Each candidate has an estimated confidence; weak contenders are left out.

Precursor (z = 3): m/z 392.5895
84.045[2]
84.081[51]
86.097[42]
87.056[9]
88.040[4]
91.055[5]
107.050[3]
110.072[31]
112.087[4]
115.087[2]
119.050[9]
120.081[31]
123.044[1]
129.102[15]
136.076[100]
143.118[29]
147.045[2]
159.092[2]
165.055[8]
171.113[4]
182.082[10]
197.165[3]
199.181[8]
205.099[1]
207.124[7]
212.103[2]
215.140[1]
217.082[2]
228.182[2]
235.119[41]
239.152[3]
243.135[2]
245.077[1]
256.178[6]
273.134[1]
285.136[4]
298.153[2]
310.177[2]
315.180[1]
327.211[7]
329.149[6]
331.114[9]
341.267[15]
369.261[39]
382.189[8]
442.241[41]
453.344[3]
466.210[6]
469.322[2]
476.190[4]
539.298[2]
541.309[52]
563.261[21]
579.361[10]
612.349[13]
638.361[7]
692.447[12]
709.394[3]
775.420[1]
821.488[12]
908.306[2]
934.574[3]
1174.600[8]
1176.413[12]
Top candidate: KLLEILRKY
P(correct): 99%
Modified residues: none | Chemical formula: C56H98N14O13 | Calculated monoisotopic mass: 1174.7438 Da | Precursor mass error: +2.5 ppm | Protein: Endoribonuclease Dicer (DICER1, Q9UPY3) | Residues: 379-387 | Organism: Homo sapiens | Observed mass: 1174.747 Da | Order taken from the database: K1-L2, L6-R7
Fragment annotation: y1 182.082, y2 310.177, y4 579.361, y5 692.447, y6 821.488, y7 934.574, imm(E-H2O) 84.045, imm(K-NH3) 84.081, imm(L/I) 86.097, imm(R-NH3) 112.087, imm(Y) 136.076

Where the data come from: The sample derives from Homo sapiens. Conditions of this sample: extract: MHC class I immunoprecipitated peptides. These peptides were analyzed without prior protease digestion. Instrument for these spectra: orbitrap.